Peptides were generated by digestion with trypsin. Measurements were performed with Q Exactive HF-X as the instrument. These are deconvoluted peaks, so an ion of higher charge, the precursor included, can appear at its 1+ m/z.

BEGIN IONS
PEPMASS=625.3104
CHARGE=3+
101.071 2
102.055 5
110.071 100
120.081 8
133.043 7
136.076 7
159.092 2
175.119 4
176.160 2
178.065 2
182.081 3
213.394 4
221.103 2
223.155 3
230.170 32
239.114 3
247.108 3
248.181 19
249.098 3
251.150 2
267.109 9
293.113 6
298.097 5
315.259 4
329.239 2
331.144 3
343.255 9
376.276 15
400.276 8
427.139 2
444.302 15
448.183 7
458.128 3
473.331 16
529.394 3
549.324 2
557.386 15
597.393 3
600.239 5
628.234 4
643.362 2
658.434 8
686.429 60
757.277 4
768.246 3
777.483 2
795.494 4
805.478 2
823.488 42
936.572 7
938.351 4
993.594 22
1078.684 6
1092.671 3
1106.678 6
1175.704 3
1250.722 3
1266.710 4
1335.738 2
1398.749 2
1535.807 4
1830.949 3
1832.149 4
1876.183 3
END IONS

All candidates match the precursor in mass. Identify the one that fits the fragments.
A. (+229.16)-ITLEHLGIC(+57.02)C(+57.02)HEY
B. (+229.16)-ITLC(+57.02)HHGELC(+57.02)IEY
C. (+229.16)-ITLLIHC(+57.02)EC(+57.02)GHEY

Chosen: A ((+229.16)-ITLEHLGIC(+57.02)C(+57.02)HEY).

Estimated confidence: almost certain, 99%
Peak assignments:
182.081: y1
448.183: y3
768.246: y5
938.351: y7
343.255: b1
444.302: b2
557.386: b3
686.429: b4
823.488: b5
936.572: b6
993.594: b7
1106.678: b8
1266.710: b9
293.113: y2-18
805.478: b5-18
315.259: a1
529.394: a3
658.434: a4
795.494: a5
1078.684: a8
223.155: int(HL-28)
239.114: int(EH-28)
249.098: int(EH-18)
251.150: int(HL)
267.109: int(EH)
298.097: int(C(+57.02)H)
331.144: int(GIC(+57.02))
427.139: int(C(+57.02)HE)
458.128: int(C(+57.02)C(+57.02)H)
102.055: immonium E
110.071: immonium H
133.043: immonium C(cam)
136.076: immonium Y
230.170: tag ion